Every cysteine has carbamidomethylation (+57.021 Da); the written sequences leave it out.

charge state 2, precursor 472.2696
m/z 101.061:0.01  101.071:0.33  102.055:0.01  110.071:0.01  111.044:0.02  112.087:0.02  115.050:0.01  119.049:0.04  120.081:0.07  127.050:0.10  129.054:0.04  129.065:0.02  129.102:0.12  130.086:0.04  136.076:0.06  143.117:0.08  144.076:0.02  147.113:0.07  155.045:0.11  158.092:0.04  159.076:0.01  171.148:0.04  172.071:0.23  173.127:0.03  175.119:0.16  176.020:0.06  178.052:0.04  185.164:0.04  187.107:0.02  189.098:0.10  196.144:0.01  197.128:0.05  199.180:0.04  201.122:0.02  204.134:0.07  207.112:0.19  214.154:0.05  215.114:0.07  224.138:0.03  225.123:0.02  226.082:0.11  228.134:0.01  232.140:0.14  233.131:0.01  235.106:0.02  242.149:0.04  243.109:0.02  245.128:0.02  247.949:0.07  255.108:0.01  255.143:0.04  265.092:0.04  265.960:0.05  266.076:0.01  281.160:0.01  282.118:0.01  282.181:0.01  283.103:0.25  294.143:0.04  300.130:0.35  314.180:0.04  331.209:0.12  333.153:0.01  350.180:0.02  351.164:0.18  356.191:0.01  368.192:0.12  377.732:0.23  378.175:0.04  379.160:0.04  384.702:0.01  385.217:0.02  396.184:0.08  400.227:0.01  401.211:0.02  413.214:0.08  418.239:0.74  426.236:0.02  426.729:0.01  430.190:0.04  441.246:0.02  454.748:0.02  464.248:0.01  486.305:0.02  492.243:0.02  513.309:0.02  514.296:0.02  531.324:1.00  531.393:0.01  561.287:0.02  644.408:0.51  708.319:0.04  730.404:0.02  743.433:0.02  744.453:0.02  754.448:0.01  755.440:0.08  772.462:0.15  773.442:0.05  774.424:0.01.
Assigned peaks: y1 175.12; y2 232.14; y3 331.21; y4 418.24; y5 531.32; y6 644.41; y7 772.46; b2 172.07; b3 300.13; b4 413.21; y1-NH3 158.09; y2-NH3 215.11; y3-NH3 314.18; y4-H2O 400.23; y4-NH3 401.21; y5-H2O 513.31; y5-NH3 514.30; y7-H2O 754.45; y7-NH3 755.44; y7-H2O(2+) 377.73; b2-NH3 155.05; b3-H2O 282.12; b3-NH3 283.10; b4-NH3 396.18; a2 144.08; a4 385.22; internal IS-CO 173.13; internal SV 187.11; internal IS 201.12; internal QL-CO 214.15; internal QL 242.15; internal NQ 243.11; internal NQL 356.19; immonium Q 101.07; immonium R-NH3 112.09
Ranked matches:
#1 GNQLISVGR | secure, 99%
Modifications: none | Elemental formula: C39H70N14O13 | Theoretical neutral mass: 942.5247 Da | Mass error: -0.0 ppm | Cleavages seen: 7 of 8 | Source protein: NACHT domain-containing protein (DDB_G0293032, Q54CE3) | Organism: Dictyostelium discoideum | Measured neutral mass: 942.525 Da | Order not fixed by the main ion series: G1-N2

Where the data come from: Species in the dataset: Dictyostelium discoideum and Salmonella enterica subsp. enterica serovar Typhimurium str. 14028S. Sample conditions: fraction: gel slice 2. Digestion: trypsin. The mass spectrometer used was Q Exactive, with HCD as the fragmentation method.